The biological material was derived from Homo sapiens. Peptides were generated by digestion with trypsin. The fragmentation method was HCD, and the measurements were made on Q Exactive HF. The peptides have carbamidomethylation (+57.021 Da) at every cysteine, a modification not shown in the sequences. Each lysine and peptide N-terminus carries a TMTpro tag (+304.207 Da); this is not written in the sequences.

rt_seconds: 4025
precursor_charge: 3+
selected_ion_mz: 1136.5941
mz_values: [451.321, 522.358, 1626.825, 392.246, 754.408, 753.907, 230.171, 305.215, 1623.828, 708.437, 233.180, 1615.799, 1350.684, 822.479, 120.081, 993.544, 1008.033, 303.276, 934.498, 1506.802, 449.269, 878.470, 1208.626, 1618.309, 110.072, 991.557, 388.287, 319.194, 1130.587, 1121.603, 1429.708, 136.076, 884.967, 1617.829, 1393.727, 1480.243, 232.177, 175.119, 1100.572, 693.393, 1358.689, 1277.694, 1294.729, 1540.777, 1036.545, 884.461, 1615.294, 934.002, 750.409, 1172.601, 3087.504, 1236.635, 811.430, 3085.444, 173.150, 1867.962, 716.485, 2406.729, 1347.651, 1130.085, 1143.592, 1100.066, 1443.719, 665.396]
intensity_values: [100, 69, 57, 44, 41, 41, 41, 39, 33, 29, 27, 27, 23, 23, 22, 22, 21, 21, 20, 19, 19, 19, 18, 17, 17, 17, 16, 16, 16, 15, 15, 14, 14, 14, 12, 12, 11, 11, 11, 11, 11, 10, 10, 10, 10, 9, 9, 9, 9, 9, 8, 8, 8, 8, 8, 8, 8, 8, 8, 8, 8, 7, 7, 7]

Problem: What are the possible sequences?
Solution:
1. SGPFGQIFRPDN[Deamidated]FVFGQSGAGNNWAK (prob. 0.85)

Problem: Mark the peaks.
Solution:
- 120.08: F immonium
- 305.22: whole tag
- 392.25: b1
- 449.27: b2
- 451.32: y1
- 522.36: y2
- 665.40: a4
- 693.39: b4
- 708.44: y3
- 750.41: b5
- 753.91: b11^2
- 754.41: b11^2 iso1
- 811.43: b12^2
- 822.48: y4
- 878.47: b6
- 884.97: b13^2
- 934.50: b14^2
- 991.56: b7
- 993.54: y6
- 1008.03: b15^2
- 1036.55: b16^2
- 1100.57: b17^2
- 1121.60: y8
- 1130.59: p-H2O^3
- 1172.60: b19^2
- 1208.63: y9
- 1236.64: b21^2
- 1277.69: b9-NH3
- 1294.73: b9
- 1350.68: b23^2
- 1393.73: y11
- 1443.72: b24^2
- 1480.24: y24^2
- 1506.80: b11
- 1540.78: y12
- 1867.96: b14

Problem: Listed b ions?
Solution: b1, b2, b4, b5, b6, b7, b9, b11, b12, b13, b14, b15, b16, b17, b19, b21, b23 and b24.

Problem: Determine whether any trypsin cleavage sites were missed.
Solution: Zero.